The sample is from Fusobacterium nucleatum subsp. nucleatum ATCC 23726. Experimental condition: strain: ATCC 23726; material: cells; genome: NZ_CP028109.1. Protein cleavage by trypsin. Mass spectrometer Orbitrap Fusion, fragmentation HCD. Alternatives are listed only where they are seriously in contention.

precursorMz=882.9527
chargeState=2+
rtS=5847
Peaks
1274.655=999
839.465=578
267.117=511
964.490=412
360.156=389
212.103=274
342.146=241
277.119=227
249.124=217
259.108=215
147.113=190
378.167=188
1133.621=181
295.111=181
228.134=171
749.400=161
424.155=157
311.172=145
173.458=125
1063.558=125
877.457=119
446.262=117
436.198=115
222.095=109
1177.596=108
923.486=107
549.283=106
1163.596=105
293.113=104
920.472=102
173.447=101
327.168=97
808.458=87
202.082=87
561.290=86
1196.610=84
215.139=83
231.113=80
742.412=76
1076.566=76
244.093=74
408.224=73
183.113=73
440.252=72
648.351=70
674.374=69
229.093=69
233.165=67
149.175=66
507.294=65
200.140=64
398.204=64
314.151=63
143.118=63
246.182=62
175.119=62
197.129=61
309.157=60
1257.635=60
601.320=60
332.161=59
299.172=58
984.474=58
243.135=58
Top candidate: EFTLPNVSQTVIC(+57.02)TR, probability 99%
Modifications: carbamidomethylation on C13 | Elemental formula: C76H125N21O25S | Calculated monoisotopic mass: 1763.8876 Da | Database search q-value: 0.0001 | Protein match: Precorrin-4 C(11)-methyltransferase (cobM, D5R9Z9) | Protein positions: 128-142 | Taxon: Fusobacterium nucleatum | Neutral mass: 1763.891 Da | Stretches of unproven order: E1-F2, C13-T14
Assigned peaks: 175.12 [y1 +R], 436.20 [y3 +C(+57.02)T], 549.28 [y4 +I], 648.35 [y5 +V], 749.40 [y6 +T], 877.46 [y7 +Q], 964.49 [y8 +S], 1063.56 [y9 +V], 1177.60 [y10 +N], 1274.66 [y11 +P], 277.12 [b2 +EF], 378.17 [b3 +T], 1257.64 [y11-NH3], 259.11 [b2-H2O], 360.16 [b3-H2O], 249.12 [a2], 311.17 [int(PNV)], 398.20 [int(PNVS)]